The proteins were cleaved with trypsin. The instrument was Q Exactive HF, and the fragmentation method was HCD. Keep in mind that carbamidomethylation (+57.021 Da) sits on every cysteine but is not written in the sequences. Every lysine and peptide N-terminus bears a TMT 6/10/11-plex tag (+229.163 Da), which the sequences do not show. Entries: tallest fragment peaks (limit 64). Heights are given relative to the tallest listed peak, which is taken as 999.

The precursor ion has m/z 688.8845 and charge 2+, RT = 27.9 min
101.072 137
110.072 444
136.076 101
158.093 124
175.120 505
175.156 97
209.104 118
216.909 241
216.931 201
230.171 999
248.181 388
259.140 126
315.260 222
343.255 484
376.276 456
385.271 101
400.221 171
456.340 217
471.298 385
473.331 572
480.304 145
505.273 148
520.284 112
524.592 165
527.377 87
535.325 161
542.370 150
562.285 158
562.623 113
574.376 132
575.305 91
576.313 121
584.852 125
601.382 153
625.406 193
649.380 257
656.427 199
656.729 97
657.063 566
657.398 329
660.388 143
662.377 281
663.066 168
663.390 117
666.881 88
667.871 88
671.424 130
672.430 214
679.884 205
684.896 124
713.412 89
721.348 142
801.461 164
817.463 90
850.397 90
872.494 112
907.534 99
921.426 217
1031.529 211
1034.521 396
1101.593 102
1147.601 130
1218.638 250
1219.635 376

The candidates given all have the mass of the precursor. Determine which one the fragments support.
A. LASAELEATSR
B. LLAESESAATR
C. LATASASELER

B, LLAESESAATR. Count of matched b and y ions: 3 for A, 11 for B and 3 for C.

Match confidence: 99%
Matched peaks: 158.09 -> y1-17, 175.12 -> y1, 230.17 -> whole tag, 259.14 -> y2-17, 315.26 -> a1, 343.26 -> b1, 456.34 -> b2, 505.27 -> y5, 527.38 -> b3, 679.88 -> parent-18^2+, 721.35 -> y7, 850.40 -> y8, 872.49 -> b6, 921.43 -> y9, 1034.52 -> y10, 1101.59 -> b9